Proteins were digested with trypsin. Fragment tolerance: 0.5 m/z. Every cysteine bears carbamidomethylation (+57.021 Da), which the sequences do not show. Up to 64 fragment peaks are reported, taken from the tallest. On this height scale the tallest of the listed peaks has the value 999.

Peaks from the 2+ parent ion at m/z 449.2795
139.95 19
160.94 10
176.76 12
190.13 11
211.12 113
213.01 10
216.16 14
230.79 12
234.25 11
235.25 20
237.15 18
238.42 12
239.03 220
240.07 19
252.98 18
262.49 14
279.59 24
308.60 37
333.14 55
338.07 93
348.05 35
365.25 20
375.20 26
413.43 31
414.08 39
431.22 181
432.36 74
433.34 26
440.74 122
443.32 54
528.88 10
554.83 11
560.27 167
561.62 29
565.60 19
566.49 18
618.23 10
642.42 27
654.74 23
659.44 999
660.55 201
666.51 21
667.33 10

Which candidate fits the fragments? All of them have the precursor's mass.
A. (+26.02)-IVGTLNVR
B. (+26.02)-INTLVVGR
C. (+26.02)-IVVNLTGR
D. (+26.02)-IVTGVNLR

(+26.02)-IVVNLTGR, labeled C. Matched b and y ions stand at 3 for A, 2 for B, 8 for C and 4 for D.

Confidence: 0.85
Marked peaks:
211.12: a2
239.03: b2
333.14: y3
338.07: b3
560.27: y5
642.42: y6-NH3
659.44: y6
660.55: y6 isotope
666.51: b6
667.33: b6 isotope